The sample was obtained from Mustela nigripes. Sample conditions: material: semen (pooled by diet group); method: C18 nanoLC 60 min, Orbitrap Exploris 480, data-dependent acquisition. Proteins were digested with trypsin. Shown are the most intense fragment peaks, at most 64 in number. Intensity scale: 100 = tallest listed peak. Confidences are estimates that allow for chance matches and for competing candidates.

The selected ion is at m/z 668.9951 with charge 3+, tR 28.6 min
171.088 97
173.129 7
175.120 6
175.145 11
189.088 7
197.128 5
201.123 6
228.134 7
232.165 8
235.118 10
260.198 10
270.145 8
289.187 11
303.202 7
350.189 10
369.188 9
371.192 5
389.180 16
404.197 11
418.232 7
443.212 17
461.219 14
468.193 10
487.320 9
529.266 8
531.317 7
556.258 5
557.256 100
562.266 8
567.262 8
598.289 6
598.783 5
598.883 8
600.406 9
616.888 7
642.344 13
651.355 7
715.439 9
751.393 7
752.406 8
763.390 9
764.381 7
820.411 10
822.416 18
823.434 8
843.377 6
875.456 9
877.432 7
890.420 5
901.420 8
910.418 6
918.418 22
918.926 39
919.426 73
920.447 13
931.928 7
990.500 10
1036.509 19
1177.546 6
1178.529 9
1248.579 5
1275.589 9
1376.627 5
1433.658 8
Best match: STVPHSYATADC(+57.02)DLGAVLK - 90%
Modifications: carbamidomethylation on C12; Calculated monoisotopic mass: 2003.9622 Da; Precursor error: +0.6 ppm; Matched intensity: 8%; Bond coverage: 7 of 18; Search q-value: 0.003; Neutral mass: 2003.963 Da; Stretches of unproven order: S1-T2, V3-A10, G15-V17, L18-K19
Interpreted peaks:
990.500: y9
260.198: y2
487.320: y5
715.439: y7
600.406: y6
875.456: y8
270.145: b3-H2O
189.088: b2